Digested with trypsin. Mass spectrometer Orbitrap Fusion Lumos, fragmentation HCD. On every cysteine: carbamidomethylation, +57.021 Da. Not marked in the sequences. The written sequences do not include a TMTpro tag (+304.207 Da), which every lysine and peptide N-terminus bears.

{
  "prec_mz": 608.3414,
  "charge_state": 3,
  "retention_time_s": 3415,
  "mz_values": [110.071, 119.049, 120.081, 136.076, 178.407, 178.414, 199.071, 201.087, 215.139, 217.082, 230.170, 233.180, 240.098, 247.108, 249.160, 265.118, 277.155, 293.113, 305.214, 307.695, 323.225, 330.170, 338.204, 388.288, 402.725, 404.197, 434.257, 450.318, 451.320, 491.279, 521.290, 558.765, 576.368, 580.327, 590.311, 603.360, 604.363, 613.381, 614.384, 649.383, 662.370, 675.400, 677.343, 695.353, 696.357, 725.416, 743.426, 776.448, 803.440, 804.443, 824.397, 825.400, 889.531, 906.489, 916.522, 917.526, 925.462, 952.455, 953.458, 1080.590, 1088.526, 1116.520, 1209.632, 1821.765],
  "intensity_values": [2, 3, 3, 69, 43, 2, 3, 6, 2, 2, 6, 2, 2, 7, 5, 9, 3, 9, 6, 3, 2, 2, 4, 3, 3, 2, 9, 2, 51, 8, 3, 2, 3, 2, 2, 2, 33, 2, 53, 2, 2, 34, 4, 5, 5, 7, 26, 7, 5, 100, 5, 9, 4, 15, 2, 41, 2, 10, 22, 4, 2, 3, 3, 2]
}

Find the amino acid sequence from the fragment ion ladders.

The precursor at m/z 608.3414 with charge 3+ has a neutral mass of 1822.002 Da.

y series (read from the C-terminus; start 19.018, water plus a proton):
y1 451.320: +432.302 = K(+304.21)
y2 614.384: +163.064 = Y
y3 743.426: +129.042 = E
y4 906.489: +163.063 = Y
End of the y ladder to MH+: 916.52 = an unresolved gap

b series read N-terminus first; origin at a proton (1.007):
b1 434.257: +433.250 = E with the terminal +304.21
b2 491.279: +57.022 = G
b3 604.363: +113.084 = L/I
b4 675.400: +71.037 = A
b5 804.443: +129.043 = E
b6 917.526: +113.083 = L/I
b7 1080.590: +163.064 = Y
b8 1209.632: +129.042 = E
Remainder from the last b ion to MH+ minus water: 595.37 = a gap consistent with K(+304.21) + Y

For the matched peptide, EGLAELYEYK, the calculated mass is 1822.001 Da. The mass differences alone cannot distinguish L from I.

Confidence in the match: almost certain
Fragment matches: 136.076 = Y immonium | 201.087 = int(AE) | 249.160 = int(LY-CO) | 265.118 = int(YE-CO) | 277.155 = int(LY) | 293.113 = int(YE) | 305.214 = intact tag | 307.695 = y2^2+ | 434.257 = b1 | 451.320 = y1 | 491.279 = b2 | 576.368 = a3 | 604.363 = b3 | 614.384 = y2 | 675.400 = b4 | 725.416 = y3-H2O | 743.426 = y3 | 776.448 = a5 | 804.443 = b5 | 889.531 = a6 | 906.489 = y4 | 917.526 = b6 | 1080.590 = b7 | 1209.632 = b8